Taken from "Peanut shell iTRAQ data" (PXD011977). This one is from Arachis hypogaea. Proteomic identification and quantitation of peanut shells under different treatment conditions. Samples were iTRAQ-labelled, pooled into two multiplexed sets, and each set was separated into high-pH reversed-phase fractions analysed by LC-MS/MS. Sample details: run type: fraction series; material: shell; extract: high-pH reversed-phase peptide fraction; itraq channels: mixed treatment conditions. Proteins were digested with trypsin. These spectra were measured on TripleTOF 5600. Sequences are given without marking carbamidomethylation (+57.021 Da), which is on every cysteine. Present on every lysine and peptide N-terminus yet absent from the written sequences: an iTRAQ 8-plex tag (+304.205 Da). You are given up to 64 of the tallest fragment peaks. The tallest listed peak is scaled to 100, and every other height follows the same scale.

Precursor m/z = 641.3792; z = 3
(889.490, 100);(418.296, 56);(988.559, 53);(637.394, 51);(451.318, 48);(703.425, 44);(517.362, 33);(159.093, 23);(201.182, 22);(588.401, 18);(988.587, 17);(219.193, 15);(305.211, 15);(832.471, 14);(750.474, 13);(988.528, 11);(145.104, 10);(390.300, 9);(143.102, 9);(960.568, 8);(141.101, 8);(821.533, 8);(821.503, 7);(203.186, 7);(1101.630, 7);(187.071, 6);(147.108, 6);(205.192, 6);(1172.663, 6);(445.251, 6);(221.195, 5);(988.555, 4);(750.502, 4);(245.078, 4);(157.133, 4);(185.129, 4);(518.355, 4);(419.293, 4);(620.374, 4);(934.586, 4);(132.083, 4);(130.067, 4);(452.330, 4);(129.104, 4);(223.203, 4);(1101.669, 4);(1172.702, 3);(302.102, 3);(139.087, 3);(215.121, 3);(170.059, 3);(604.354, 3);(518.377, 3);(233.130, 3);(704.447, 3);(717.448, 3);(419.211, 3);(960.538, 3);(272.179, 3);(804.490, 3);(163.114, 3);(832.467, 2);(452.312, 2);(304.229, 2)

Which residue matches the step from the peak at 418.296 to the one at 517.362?
A difference of 99.066 is observed; it matches valine (V), residue mass 99.068.

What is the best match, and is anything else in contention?
  IVADEGVLALWK - confident

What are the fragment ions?
b6+ at 889.490, b1+ at 418.296, b7+ at 988.559, y2+ at 637.394, y1+ at 451.318, b4+ at 703.425, b2+ at 517.362, immonium W at 159.093, b3+ at 588.401, intact tag at 305.211, b5+ at 832.471, y3+ at 750.474, a1+ at 390.300, a7+ at 960.568, b8+ at 1101.630, int. AD at 187.071, int. DE at 245.078, int. LA-CO at 157.133, int. LA at 185.129, y2-NH3+ at 620.374, y5+ at 934.586, y4-NH3+ at 804.490

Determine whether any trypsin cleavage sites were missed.
No missed sites.

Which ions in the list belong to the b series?
b1, b2, b3, b4, b5, b6, b7 and b8.

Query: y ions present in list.
y1, y2, y3 and y5.